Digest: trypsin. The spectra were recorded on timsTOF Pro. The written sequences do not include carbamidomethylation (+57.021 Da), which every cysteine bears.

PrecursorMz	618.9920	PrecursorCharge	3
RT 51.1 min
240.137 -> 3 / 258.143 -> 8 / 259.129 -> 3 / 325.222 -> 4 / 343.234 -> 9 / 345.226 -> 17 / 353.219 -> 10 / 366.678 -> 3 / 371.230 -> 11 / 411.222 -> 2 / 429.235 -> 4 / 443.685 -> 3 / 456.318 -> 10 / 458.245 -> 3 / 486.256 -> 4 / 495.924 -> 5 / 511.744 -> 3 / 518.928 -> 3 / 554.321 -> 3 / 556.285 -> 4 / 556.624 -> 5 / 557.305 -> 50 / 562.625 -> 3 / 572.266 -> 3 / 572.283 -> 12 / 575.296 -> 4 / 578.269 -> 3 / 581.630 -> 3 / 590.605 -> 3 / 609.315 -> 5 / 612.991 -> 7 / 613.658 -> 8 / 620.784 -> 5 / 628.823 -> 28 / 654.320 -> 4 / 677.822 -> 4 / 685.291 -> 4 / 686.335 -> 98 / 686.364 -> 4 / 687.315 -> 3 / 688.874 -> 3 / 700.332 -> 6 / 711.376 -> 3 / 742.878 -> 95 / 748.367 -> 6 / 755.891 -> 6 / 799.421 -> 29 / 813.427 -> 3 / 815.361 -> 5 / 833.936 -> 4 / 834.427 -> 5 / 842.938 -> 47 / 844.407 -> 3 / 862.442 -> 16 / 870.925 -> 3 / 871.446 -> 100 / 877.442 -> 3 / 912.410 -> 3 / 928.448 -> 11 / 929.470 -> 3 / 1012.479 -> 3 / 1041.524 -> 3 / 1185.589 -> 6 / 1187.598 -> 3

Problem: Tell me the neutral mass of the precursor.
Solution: Mass (neutral) 1853.954 Da, computed as (m/z − 1.00728) × 3.

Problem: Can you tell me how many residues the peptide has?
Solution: 17 residues.

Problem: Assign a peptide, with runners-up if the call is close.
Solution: {"IGSLIDINNSRDPDGLR": "99%"}

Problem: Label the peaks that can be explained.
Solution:
345.226  y3
557.305  y5
572.283  y10^2
628.823  y11^2
686.335  y12^2
742.878  y13^2
799.421  y14^2
842.938  y15^2
871.446  y16^2
258.143  b3
371.230  b4
654.320  y6-18
1012.479  y9-17
677.822  y12-17^2
833.936  y15-18^2
834.427  y15-17^2
862.442  y16-18^2
240.137  b3-18
353.219  b4-18
343.234  a4
612.991  prec-18^3
429.235  internal-SLID

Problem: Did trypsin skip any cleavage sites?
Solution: 1 found, after R11.

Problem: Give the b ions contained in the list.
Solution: b3 and b4.

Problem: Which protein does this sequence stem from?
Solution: Mago nashi-like protein (EDS130_LOCUS25542, A0A815PAU4, Adineta ricciae), residues 107 to 123; the same sequence is also encoded elsewhere (other genes: 6).

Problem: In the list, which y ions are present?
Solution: y3, y5, y10, y11, y12, y13, y14, y15 and y16.